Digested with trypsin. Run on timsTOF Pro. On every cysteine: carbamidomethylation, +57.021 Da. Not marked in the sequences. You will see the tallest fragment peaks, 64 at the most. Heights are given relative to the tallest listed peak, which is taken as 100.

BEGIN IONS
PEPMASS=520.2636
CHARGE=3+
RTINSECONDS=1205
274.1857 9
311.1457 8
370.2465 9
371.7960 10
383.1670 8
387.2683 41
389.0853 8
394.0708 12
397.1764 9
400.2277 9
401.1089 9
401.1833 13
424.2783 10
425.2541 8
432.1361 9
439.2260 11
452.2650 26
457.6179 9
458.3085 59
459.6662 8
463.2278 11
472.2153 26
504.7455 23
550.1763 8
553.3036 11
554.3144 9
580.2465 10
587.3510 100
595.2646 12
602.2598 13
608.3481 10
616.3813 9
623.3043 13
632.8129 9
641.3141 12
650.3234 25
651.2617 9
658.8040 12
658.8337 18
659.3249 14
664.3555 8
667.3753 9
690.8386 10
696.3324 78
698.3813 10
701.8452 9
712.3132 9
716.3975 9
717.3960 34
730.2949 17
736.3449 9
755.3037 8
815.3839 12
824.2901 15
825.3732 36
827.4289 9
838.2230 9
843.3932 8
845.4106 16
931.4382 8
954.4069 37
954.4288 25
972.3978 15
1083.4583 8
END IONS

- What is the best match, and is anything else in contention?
    EIAREDEEEAIVR (high, 99%)

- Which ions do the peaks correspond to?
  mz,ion
274.19,y_2
370.25,y_3-NH3
387.27,y_3
452.27,b_4-H2O
458.31,y_4
472.22,y_8-NH3^2+
587.35,y_5
623.30,y_10^2+
650.32,y_11-NH3^2+
658.83,y_11^2+
696.33,b_6-H2O
698.38,y_6-H2O
716.40,y_6
815.38,a_7
825.37,b_7-H2O
827.43,y_7-H2O
843.39,b_7
954.41,b_8-H2O
1083.46,b_9-H2O

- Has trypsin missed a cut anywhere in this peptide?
  The number of missed sites is 1: after R4.

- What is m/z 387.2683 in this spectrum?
  Peak at m/z 387.2683, assigned y_3: the last 3 residues (IVR), charge 1+.

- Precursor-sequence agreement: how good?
  Compared with the calculated m/z (520.2618), the error amounts to +3.5 ppm.